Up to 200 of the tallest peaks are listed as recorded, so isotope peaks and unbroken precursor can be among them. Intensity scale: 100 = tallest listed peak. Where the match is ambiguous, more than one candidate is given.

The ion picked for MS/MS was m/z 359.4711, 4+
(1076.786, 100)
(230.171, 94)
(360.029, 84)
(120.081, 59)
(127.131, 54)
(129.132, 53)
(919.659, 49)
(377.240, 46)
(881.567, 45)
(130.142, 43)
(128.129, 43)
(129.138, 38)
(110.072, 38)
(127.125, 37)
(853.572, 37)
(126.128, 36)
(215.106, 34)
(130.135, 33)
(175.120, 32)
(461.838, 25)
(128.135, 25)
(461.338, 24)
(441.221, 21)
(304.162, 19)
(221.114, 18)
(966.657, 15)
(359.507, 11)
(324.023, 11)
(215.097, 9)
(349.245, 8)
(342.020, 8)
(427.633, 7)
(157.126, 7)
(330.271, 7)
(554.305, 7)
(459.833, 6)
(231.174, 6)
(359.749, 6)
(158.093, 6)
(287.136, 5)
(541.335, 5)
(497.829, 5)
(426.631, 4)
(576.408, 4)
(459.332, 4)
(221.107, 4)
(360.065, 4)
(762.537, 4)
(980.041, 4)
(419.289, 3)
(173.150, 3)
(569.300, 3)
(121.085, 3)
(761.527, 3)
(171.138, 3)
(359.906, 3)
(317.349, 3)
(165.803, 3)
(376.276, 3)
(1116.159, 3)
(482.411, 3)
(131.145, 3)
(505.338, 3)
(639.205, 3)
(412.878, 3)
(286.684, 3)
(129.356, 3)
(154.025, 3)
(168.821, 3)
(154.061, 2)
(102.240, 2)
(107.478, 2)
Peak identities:
y1: 175.12
y2: 304.16
y3: 441.22
y3++: 221.11
y4: 554.31
b1: 377.24
b3: 881.57
b4++: 497.83
y1-NH3: 158.09
y2-NH3: 287.14
a1: 349.25
a3: 853.57
int FK[TMT6plex]: 505.34
Imm-H: 110.07
Imm-F: 120.08
tag ion: 230.17
tag reporter: 126.13
tag reporter: 127.13
tag reporter: 127.13
tag reporter: 128.13
tag reporter: 128.14
tag reporter: 129.13
tag reporter: 129.14
tag reporter: 130.14
tag reporter: 130.14
tag reporter: 131.15
Imm-F isotope: 121.09
tag ion isotope: 231.17
Candidates:
* [TMT6plex]-FFK[TMT6plex]LHER | confident, 99%
Chemical formula: C63[13C]8H109N15[15N]2O14 | Calculated monoisotopic mass: 1433.8549 Da | Share of listed intensity explained: 62% | Backbone bonds with an ion: 5 of 6 | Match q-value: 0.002 | Protein match: Coronin-1C (CORO1C, Q9ULV4) | Residues: 335-341 | Neutral mass: 1433.855 Da | Stretches of unproven order: F2-K3

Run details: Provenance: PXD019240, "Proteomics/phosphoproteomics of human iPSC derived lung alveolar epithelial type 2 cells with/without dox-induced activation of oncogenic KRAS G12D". Derived from Homo sapiens. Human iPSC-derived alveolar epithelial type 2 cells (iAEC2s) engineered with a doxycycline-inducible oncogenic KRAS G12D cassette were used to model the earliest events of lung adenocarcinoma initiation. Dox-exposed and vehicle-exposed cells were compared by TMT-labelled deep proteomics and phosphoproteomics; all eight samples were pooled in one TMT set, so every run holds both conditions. Recorded for this sample: strain: iPSC line with NKX2-1 GFP and SFTPC tdTomato reporters; material: iPSC-derived alveolar epithelial type 2 cells; genotype: doxycycline-inducible KRAS G12D in AAVS1; extract: whole proteome; tmt mix: doxycycline vs vehicle. Protein digestion was performed with trypsin. The instrument was Q Exactive HF-X. These are deconvoluted peaks, so an ion of higher charge, the precursor included, can appear at its 1+ m/z.